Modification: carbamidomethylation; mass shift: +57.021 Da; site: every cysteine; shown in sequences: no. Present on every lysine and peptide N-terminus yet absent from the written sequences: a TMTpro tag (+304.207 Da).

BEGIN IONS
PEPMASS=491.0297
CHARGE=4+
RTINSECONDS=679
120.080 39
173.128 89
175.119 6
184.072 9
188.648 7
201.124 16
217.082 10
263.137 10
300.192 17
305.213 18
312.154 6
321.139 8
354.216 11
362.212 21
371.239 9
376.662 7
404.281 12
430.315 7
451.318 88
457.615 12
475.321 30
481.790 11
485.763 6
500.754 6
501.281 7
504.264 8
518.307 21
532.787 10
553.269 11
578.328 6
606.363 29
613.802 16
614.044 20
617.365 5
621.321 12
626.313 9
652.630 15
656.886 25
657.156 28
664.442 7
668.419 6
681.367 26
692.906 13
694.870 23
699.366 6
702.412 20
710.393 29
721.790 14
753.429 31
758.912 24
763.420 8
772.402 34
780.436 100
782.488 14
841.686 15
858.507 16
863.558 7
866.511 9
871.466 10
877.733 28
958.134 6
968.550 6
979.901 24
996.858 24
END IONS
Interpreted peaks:
451.318  y1
120.080  immonium F
753.429  b4
475.321  b2
606.363  b3
305.213  whole tag
404.281  b1
866.511  b5
Matches:
1. VAMFLTDSNNIK	very strong
Formula: C75[13C]14H147N17[15N]4O25S; Precursor mass error: -2.6 ppm; Intensity explained: 22%; Bonds covered: 6 of 11; Protein's organism: Homo sapiens; Measured neutral mass: 1960.090 Da

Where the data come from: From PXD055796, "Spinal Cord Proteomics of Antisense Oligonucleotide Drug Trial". The specimen is from Homo sapiens. Sample details: run type: fraction series; material: spinal cord tissue; extract: high-pH reversed-phase peptide fraction; fraction: 25. Cleavage enzyme: trypsin. Fragment spectra were generated by HCD and measured on Orbitrap Astral.